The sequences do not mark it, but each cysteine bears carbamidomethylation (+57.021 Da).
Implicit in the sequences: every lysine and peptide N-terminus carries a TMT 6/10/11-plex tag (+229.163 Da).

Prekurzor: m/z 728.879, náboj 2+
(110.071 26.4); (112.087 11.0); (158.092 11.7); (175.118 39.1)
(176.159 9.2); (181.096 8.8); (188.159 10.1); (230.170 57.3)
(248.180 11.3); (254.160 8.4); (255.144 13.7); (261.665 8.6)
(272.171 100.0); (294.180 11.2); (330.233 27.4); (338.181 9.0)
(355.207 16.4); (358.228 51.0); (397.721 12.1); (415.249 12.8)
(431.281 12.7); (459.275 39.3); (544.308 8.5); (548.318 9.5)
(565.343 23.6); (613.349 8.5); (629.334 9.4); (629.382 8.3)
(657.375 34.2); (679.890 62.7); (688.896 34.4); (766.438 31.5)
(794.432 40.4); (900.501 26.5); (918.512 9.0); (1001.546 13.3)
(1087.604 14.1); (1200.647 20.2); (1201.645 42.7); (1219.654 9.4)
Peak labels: 110.071 is immonium H; 112.087 is immonium R-NH3; 158.092 is y(1)-NH3; 175.118 is y(1); 230.170 is tag ion; 254.160 is y(2)-H2O; 255.144 is y(2)-NH3; 272.171 is y(2); 330.233 is a(1); 355.207 is y(3)-H3PO4; 358.228 is b(1); 397.721 is b(5)++; 431.281 is a(2); 459.275 is b(2); 544.308 is b(8)-H3PO4++; 565.343 is y(5)-H3PO4; 629.382 is a(4); 657.375 is b(4); 679.890 is precursor-H3PO4++; 766.438 is a(5); 794.432 is b(5); 900.501 is y(8)-H3PO4; 1001.546 is y(9)-H3PO4; 1087.604 is b(8)-H3PO4
What it could be: {"QTPTHPLT(ph)PR": "99%"}
PTMs: phosphorylation on T8
Intensity explained: 75%
Cleavages seen: 6 of 9
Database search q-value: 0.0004
Neutral mass: 1455.743 Da
Residues the ladder does not order: P3-T4, P6-T8

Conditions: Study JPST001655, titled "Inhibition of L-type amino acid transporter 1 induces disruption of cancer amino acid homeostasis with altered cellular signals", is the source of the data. Taxonomy: Homo sapiens. Sample details: material: biliary tract cancer cells; strain: KKU-055; time: 30 min; extract: Fe(III)-IMAC phosphopeptide enrichment. Digestion of the proteins employed trypsin. Instrument for these spectra: Q Exactive.